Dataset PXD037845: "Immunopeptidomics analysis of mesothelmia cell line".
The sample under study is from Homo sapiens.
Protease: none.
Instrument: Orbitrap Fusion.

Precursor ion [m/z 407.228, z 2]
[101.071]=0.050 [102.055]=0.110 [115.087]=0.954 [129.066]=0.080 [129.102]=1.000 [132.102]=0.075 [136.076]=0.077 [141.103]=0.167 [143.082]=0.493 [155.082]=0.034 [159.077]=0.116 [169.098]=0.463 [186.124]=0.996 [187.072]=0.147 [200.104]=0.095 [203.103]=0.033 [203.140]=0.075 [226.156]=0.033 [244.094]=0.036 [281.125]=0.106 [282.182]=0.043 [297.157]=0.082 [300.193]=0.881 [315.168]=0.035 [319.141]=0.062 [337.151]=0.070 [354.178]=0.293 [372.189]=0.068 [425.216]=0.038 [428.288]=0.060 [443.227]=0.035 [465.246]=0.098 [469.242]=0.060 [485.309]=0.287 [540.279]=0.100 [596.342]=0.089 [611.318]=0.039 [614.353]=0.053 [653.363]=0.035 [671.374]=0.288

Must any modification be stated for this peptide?
Modifications to report: none.

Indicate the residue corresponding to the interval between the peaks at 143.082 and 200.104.
The residue matching the gap of 57.022 is glycine (G), residue mass 57.021.

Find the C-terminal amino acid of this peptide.
Leucine or isoleucine (L/I)

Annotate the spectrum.
186.124 internal-GK | 115.087 a2 | 300.193 y3 | 143.082 b2 | 169.098 internal-PA | 671.374 y7 | 485.309 y5 | 141.103 internal-PA-28 | 187.072 internal-GE | 159.077 internal-GE-28 | 102.055 imm. E | 200.104 b3 | 596.342 y6-18 | 297.157 b7-18^2 | 129.066 internal-AG | 132.102 y1 | 203.140 y2 | 372.189 internal-GEGK | 428.288 y4 | 614.353 y6 | 101.071 internal-AG-28 | 282.182 y3-18 | 611.318 b7 | 244.094 internal-GEG | 653.363 y7-18 | 315.168 internal-EGK | 226.156 internal-KP

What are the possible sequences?
* AAGEGKPAL (prob. 99%)